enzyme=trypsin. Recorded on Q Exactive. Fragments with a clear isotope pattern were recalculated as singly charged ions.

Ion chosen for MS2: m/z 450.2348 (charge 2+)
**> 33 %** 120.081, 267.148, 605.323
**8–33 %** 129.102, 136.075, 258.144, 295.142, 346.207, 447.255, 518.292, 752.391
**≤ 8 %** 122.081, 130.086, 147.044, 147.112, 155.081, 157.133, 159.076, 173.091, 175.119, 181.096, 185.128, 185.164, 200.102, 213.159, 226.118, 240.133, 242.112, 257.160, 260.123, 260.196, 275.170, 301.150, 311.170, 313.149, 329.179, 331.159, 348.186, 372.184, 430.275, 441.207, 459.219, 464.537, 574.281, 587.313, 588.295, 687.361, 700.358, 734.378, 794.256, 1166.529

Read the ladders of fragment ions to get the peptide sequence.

The precursor sits at m/z 450.2348 with charge 2+, so the neutral mass is 898.455 Da.

We read the y series from the C-terminus, starting from water plus a proton (19.018):
y1 147.112: +128.094 = K
y2 275.170: +128.058 = Q
y3 346.207: +71.037 = A
y4 447.255: +101.048 = T
y5 518.292: +71.037 = A
y6 605.323: +87.031 = S
y7 752.391: +147.068 = F
From the final y ion to the full peptide (MH+): 147.07 = F

The spectrum is assigned to FFSATAQK, calculated mass 898.455 Da.

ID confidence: secure, 99%
Marked peaks:
120.081  imm. F
605.323  y6+
267.148  a2+
752.391  y7+
447.255  y4+
346.207  y3+
258.144  y2-NH3+
518.292  y5+
129.102  y1-H2O+
295.142  b2+
275.170  y2+
147.112  y1+
130.086  y1-NH3+
257.160  y2-H2O+
734.378  y7-H2O+
587.313  y6-H2O+
301.150  int. TAQ
331.159  int. SATA
260.123  int. SAT
329.179  y3-NH3+
242.112  int. SAT-H2O
173.091  int. AT
200.102  int. AQ
588.295  y6-NH3+
155.081  int. AT-H2O
372.184  int. ATAQ
159.076  int. SA